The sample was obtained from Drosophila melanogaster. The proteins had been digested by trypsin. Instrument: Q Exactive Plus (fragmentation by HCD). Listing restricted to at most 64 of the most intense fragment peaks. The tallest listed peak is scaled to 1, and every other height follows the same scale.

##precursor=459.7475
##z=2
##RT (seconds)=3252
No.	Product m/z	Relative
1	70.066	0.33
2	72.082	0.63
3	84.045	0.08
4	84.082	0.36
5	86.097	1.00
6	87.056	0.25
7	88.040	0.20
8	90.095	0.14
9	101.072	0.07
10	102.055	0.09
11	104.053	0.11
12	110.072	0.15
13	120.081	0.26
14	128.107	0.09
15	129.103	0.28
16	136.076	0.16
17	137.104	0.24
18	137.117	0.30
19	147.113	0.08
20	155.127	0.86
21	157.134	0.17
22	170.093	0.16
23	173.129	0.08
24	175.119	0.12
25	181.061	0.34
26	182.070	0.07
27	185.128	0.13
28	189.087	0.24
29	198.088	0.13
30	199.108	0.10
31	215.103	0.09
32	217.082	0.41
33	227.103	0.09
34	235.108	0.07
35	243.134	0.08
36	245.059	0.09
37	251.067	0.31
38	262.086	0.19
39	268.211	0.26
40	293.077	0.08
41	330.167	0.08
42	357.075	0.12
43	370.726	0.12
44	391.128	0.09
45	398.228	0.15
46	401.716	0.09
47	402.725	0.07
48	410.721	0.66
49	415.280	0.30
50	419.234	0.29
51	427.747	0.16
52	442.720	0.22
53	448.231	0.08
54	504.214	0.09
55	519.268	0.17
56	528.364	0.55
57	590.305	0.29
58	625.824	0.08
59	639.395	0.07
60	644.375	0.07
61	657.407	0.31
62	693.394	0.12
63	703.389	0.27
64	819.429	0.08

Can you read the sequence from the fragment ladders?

From precursor m/z 459.7475 and charge 2+, the neutral mass comes to 917.480 Da.

y series, C-terminal end first, starting from the mass of water plus a proton (19.018):
y1 155.127: +136.109 = K(+8.01)
y2 268.211: +113.084 = L/I
y3 415.280: +147.069 = F
y4 528.364: +113.084 = L/I
y5 657.407: +129.043 = E
Between the last y ion and the whole peptide (MH+): 261.08 = perhaps M(+15.99) + N (order unknown)

The b ladder begins at 1.007 (a proton) and is read from the N-terminus:
b2 262.086: +261.079 = perhaps M(+15.99) + N (order unknown)
b3 391.128: +129.042 = E
b4 504.214: +113.086 = L/I
Whole peptide (MH+, less water) minus the last b ion: 396.26 = a gap, left open

Result: [261.079]ELFLK(+8), incomplete where a mass is shown. Read L as L or I.

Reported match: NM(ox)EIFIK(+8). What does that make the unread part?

261.079 Da is NM(ox), whose residues add up to 261.078.
Calculated mass 917.477 Da; observed 917.480 Da.

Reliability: 99%
Ions assigned:
- y(1), 155.13
- y(2), 268.21
- y(3), 415.28
- y(4), 528.36
- y(5), 657.41
- y(6)²⁺, 402.73
- b(2), 262.09
- b(3), 391.13
- b(4), 504.21
- y(1)-H2O, 137.12
- y(5)-H2O, 639.40
- y(6)-CH4SO²⁺, 370.73
- b(2)-CH4SO, 198.09
- b(2)-NH3, 245.06
- a(1), 87.06
- p-CH4SO²⁺, 427.75
- immonium E-H2O, 84.05
- immonium L/I, 86.10
- immonium E, 102.06
- immonium M, 104.05
- immonium F, 120.08